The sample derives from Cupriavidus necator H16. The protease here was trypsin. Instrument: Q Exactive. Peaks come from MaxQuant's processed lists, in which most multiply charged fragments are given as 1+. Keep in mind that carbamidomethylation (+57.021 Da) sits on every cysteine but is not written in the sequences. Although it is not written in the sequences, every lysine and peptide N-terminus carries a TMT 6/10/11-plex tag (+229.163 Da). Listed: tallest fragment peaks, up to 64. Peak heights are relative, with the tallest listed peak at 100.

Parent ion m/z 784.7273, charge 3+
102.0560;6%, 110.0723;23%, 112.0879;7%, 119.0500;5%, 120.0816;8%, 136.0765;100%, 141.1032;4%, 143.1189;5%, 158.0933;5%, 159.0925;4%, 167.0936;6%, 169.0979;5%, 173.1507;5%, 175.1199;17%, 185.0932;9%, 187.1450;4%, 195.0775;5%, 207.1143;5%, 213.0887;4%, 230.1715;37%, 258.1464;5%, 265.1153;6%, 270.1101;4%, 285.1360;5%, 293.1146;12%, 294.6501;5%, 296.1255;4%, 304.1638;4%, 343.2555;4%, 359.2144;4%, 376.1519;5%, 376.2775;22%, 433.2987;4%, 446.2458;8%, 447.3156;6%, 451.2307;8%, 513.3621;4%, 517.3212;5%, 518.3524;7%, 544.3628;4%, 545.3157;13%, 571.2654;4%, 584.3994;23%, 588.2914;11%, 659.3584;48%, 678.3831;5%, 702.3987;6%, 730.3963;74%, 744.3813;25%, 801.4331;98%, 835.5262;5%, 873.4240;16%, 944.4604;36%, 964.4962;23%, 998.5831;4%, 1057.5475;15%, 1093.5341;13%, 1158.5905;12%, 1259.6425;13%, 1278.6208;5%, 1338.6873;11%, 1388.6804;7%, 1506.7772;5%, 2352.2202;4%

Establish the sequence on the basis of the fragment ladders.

Since the precursor at m/z 784.7273 has charge 3+, its neutral mass is 2351.160 Da.

The y series is read from the C-terminus and starts from water plus a proton (19.018):
y1 175.1199: +156.1021 = R
y2 304.1638: +129.0439 = E
y3 451.2307: +147.0669 = F
y4 588.2914: +137.0607 = H
y 744.3813: +156.0899 = a mass that would fit R, or G + V
y 873.4240: +129.0427 = E
y 944.4604: +71.0364 = A
y 1057.5475: +113.0871 = L/I
y 1158.5905: +101.0430 = T
y 1259.6425: +101.0520 = T
y 1388.6804: +129.0379 = E
Delta mass, final y ion to intact peptide (MH+): 963.49 = a gap, not read here

b ladder as read from the N-terminus, with a proton (1.007) as the base:
b1 359.2144: +358.2071 = E with the terminal +229.16
b2 446.2458: +87.0314 = S
b3 545.3157: +99.0699 = V
b4 659.3584: +114.0427 = N
b5 730.3963: +71.0379 = A
b6 801.4331: +71.0368 = A
b7 964.4962: +163.0631 = Y
b8 1093.5341: +129.0379 = E

Sequence with mass gaps: ESVNAAYETTLAE[156.0899 Da]HFER. Mass does not tell L from I, so L stands for either.

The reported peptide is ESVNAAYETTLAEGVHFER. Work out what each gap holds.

156.0899 Da is GV, whose residues add up to 156.090.
Its calculated mass is 2351.160 Da, and the precursor gives 2351.160.

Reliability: firm
Ion assignments:
175.1199	y1
304.1638	y2
451.2307	y3
588.2914	y4
294.6501	y4++
744.3813	y6
873.4240	y7
944.4604	y8
1057.5475	y9
1158.5905	y10
1259.6425	y11
1388.6804	y12
359.2144	b1
446.2458	b2
545.3157	b3
659.3584	b4
730.3963	b5
801.4331	b6
964.4962	b7
1093.5341	b8
158.0933	y1-NH3
571.2654	y4-NH3
1278.6208	b10-NH3
517.3212	a3
702.3987	a5
285.1360	int HF
293.1146	int YE
102.0560	immonium E
110.0723	immonium H
112.0879	immonium R-NH3
120.0816	immonium F
136.0765	immonium Y
230.1715	whole tag